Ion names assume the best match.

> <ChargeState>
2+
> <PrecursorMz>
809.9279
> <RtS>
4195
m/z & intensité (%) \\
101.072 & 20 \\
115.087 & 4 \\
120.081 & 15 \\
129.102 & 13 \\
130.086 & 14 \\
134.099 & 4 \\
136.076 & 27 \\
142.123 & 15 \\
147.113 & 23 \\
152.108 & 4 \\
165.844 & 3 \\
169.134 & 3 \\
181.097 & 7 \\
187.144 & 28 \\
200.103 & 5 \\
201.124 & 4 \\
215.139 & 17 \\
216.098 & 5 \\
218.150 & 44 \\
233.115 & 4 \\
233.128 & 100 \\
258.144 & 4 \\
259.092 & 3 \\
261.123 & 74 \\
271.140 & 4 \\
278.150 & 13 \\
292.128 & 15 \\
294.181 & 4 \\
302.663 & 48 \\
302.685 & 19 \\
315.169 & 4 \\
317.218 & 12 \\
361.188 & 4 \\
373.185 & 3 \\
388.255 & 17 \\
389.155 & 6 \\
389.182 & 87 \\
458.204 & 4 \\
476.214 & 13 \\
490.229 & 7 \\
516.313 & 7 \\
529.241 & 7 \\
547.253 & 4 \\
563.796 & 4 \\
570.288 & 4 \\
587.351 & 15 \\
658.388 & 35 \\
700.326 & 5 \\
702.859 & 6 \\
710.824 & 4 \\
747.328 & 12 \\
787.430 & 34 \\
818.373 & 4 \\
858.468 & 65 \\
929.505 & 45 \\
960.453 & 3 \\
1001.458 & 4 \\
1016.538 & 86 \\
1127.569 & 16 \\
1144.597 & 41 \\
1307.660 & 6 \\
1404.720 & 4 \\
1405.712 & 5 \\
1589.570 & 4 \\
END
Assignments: 147.113: y(1) +K, 218.150: y(2) +A, 317.218: y(3) +V, 388.255: y(4) +A, 516.313: y(5) +Q, 587.351: y(6) +A, 658.388: y(7) +A, 787.430: y(8) +E, 858.468: y(9) +A, 929.505: y(10) +A, 1016.538: y(11) +S, 1144.597: y(12) +Q, 1307.660: y(13) +Y, 1404.720: y(14) +P, 702.859: y(14) 2+, 215.139: b(2) +LT, 129.102: y(1)-H2O, 130.086: y(1)-NH3, 201.124: y(2)-NH3, 1127.569: y(12)-NH3, 563.796: y(12)-H2O 2+, 294.181: b(3)-H2O, 187.144: a(2), 200.103: internal AQ, 216.098: internal QS, 233.128: internal PY-CO, 261.123: internal PY, 271.140: internal AAQ, 292.128: internal YQ, 389.182: internal PYQ, 476.214: internal PYQS, 490.229: internal TPYQ, 547.253: internal PYQSA, 101.072: imm. Q, 136.076: imm. Y, 1405.712: y(14) 13C
Proposed sequence: LTPYQSAAEAAQAVAK
Probability: 0.99
Mods: none
Chemical formula: C71H115N19O24
Bonds covered: 14 of 15
Neutral mass: 1617.841 Da
Residues whose order the peaks leave open: L1-T2

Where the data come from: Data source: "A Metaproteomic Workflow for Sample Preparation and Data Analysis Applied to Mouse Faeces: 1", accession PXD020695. Recorded for this sample: organism: mouse gut metagenome; material: faeces. The proteins had been digested by trypsin. Instrument: Q Exactive HF, HCD.